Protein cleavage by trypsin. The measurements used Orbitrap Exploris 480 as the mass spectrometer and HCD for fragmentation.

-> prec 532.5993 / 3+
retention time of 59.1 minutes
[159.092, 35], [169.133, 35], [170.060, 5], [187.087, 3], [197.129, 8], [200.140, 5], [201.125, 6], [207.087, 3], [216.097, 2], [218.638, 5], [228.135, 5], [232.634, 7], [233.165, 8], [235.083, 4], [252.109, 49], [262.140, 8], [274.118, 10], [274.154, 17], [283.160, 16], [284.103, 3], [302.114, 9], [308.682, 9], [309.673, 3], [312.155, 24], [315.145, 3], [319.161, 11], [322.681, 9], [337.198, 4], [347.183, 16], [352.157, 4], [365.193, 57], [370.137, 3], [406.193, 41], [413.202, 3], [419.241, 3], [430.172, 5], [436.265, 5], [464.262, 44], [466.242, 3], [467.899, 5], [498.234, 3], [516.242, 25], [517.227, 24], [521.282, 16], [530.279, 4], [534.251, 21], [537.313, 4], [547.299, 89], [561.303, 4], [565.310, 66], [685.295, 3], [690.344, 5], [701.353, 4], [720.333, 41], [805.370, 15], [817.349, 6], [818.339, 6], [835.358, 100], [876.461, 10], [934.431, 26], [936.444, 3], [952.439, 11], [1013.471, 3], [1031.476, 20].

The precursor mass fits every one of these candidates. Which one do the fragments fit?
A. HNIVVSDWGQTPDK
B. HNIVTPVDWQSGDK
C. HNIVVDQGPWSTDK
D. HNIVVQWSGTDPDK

Option B: HNIVTPVDWQSGDK. Compare the matched b and y ions: 6 for A, 16 for B, 6 for C and 6 for D.

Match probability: 99%
Assigned peaks: y2 = 262.140; y3 = 319.161; y4 = 406.193; y5 = 534.251; y6 = 720.333; y7 = 835.358; y8 = 934.431; y9 = 1031.476; y9++ = 516.242; b2 = 252.109; b3 = 365.193; b4 = 464.262; b4++ = 232.634; b5 = 565.310; b5++ = 283.160; b8 = 876.461; y5-NH3 = 517.227; y6-NH3++ = 352.157; y7-H2O = 817.349; y7-NH3 = 818.339; y9-H2O = 1013.471; b2-NH3 = 235.083; b3-H2O = 347.183; b5-H2O = 547.299; b5-H2O++ = 274.154; b6-H2O++ = 322.681; a3 = 337.198; a4 = 436.265; a5 = 537.313; internal-PV-CO = 169.133; internal-PV = 197.129; internal-NI-CO = 200.140; internal-VT = 201.125; internal-QS = 216.097; internal-NI = 228.135; internal-DW-CO = 274.118; internal-DW = 302.114; internal-PVD = 312.155; internal-WQ = 315.145; internal-TPVD = 413.202; internal-DWQ = 430.172; internal-PVDW = 498.234; imm(W) = 159.092